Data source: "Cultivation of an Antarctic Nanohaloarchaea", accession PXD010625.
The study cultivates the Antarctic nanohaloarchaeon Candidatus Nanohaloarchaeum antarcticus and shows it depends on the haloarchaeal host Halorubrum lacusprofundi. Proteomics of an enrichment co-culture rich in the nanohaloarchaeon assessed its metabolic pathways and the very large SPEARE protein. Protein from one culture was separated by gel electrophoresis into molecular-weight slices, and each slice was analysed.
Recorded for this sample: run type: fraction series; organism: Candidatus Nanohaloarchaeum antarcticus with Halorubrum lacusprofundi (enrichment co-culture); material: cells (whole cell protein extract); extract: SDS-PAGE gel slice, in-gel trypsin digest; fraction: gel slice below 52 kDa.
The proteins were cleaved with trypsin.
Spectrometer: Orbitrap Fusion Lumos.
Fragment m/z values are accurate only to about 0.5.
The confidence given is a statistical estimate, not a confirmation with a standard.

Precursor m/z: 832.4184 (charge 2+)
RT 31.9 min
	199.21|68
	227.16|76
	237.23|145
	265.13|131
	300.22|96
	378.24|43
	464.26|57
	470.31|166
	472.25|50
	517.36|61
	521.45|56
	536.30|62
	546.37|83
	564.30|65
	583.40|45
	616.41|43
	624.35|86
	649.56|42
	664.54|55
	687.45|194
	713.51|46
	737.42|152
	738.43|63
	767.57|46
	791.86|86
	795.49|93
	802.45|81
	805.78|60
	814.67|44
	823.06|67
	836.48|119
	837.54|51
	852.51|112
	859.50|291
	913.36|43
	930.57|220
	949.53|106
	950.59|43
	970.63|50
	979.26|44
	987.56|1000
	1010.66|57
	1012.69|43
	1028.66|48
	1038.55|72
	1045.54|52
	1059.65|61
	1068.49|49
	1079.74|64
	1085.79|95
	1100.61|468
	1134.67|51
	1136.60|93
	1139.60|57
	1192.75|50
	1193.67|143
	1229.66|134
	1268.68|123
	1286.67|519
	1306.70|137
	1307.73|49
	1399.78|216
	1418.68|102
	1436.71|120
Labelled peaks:
mz,ion
517.36,y4
616.41,y5 +V
687.45,y6 +A
802.45,y7 +D
859.50,y8 +G
930.57,y9 +A
987.56,y10 +G
1100.61,y11 +I
1229.66,y12 +E
1286.67,y13 +G
1399.78,y14 +L
265.13,b2 +TY
378.24,b3 +L
564.30,b5 +GE
1268.68,y13-H2O
546.37,b5-H2O
237.23,a2
536.30,a5
649.56,a6
949.53,a10
Proposed sequence: TYLGEIGAGDAVNVER
P(correct): 0.99
Also possible: n/a
Formula: C71H114N20O26 | Share of listed intensity explained: 56% | Bond coverage: 11 of 15 | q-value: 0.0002